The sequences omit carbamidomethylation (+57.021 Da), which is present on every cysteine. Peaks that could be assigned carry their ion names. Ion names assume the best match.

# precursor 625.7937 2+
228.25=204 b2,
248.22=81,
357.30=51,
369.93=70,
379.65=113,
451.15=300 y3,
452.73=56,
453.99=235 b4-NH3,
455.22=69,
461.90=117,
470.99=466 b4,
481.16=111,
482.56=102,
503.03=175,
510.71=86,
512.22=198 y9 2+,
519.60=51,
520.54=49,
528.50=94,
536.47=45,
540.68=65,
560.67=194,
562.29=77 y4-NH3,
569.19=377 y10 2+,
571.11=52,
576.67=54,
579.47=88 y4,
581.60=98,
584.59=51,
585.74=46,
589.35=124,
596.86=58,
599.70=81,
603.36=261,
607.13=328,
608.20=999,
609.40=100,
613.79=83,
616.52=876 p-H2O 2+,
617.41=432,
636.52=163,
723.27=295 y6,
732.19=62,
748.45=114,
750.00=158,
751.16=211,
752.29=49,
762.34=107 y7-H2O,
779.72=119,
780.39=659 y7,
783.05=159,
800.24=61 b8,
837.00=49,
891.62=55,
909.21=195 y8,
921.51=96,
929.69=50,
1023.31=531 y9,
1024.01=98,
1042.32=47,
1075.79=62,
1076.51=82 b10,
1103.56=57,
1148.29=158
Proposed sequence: INNEGSGQFER
How sure: very high, 99%
Runners-up: nothing close
Modified residues: none; Mass error: +3.3 ppm; Cleavages seen: 8 of 10; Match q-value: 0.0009; Protein's organism: Trichococcus patagoniensis; Neutral mass: 1249.573 Da; Order not shown by the fragments: S6-G7, F9-E10

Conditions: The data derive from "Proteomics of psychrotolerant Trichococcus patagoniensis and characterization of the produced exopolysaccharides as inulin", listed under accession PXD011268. The sample was prepared from Trichococcus patagoniensis. Sample details: strain: DSM 18806T; material: cells; treatment: growth at 30 °C; extract: French press lysate, in-gel tryptic digest; fraction: gel slice d. The digest was prepared with trypsin. Instrument = LTQ Orbitrap; fragmentation = CID. Fragments were measured at unit resolution, so match them within 0.5 m/z.